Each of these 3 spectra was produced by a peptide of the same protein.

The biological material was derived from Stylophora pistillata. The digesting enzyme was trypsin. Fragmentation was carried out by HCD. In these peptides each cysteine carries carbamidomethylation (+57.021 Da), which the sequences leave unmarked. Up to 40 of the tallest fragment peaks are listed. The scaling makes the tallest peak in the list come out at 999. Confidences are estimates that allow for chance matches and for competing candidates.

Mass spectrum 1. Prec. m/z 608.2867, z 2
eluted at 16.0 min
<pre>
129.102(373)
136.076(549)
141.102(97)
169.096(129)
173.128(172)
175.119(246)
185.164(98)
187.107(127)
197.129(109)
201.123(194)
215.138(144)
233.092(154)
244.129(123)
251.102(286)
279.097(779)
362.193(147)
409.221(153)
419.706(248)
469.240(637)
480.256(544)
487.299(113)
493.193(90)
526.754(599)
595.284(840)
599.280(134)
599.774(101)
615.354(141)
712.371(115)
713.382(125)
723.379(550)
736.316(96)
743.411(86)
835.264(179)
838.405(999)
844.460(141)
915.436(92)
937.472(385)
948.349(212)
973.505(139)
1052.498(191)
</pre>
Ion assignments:
175.119 → y1 +R
409.221 → y3 +SF
480.256 → y4 +A
595.284 → y5 +D
723.379 → y6 +K
362.193 → y6++
838.405 → y7 +D
419.706 → y7++
937.472 → y8 +V
469.240 → y8++
1052.498 → y9 +D
526.754 → y9++
279.097 → b2 +YD
493.193 → b4 +VD
736.316 → b6 +KD
251.102 → a2
599.280 → precursor-H2O++
599.774 → precursor-NH3++
244.129 → int. DK
136.076 → Imm-Y
Sequence: YDVDKDASFR, probability 99%

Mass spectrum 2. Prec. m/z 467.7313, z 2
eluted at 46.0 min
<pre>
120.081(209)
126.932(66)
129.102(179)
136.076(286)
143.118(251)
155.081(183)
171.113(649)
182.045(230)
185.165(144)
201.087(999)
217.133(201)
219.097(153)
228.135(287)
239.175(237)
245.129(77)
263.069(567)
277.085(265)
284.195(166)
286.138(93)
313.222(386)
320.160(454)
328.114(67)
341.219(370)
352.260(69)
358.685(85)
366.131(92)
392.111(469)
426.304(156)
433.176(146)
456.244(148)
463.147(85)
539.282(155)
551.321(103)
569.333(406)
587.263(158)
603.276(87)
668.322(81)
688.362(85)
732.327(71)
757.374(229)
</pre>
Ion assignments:
219.097 → y2 +EA
366.131 → y3 +M(ox)
171.113 → b2 +IG
284.195 → b3 +L
341.219 → b4 +G
569.333 → b6 +LD
201.087 → y2-H2O
463.147 → y4-H2O
587.263 → y6-CH4SO
757.374 → y8-CH4SO
551.321 → b6-H2O
143.118 → a2
313.222 → a4
228.135 → int. GLG
286.138 → int. GLD
392.111 → int. DM(ox)E
433.176 → int. GLDM(ox)
Sequence: IGLGLDM(ox)EA, probability 99%

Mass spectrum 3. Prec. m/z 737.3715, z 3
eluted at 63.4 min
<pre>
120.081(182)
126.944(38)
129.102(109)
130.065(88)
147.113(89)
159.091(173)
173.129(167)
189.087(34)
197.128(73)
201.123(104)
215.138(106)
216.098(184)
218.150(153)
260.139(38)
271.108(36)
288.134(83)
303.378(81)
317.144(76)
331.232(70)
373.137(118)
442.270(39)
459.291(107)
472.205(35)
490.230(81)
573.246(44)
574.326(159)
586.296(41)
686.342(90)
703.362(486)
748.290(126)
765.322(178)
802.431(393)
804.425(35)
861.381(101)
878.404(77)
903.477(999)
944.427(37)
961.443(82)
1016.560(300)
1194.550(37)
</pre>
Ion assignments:
147.113 → y1 +K
218.150 → y2 +A
331.232 → y3 +I
459.291 → y4 +Q
703.362 → y6 +ED
802.431 → y7 +V
903.477 → y8 +T
1016.560 → y9 +I
288.134 → b2 +WT
765.322 → b6
878.404 → b7 +L
1194.550 → b10 +TSQ
129.102 → y1-H2O
201.123 → y2-NH3
442.270 → y4-NH3
686.342 → y6-NH3
748.290 → b6-NH3
861.381 → b7-NH3
961.443 → b8-H2O
260.139 → a2
189.087 → int. TS
197.128 → int. LT-H2O
215.138 → int. LT
216.098 → int. SQ
317.144 → int. TSQ
373.137 → int. EDQ
472.205 → int. VEDQ
490.230 → int. DNFL
120.081 → Imm-F
159.091 → Imm-W
Sequence: WTTDNFLTSQITVEDQIAK, probability 99%

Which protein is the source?
Voltage-dependent anion-selective channel protein 2 (VDAC2, A0A2B4RHR9).

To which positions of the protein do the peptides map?
WTTDNFLTSQITVEDQIAK (92-110), YDVDKDASFR (242-251), IGLGLDMEA (292-300).

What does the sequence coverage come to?
Of 300 residues, they cover 38 (13%).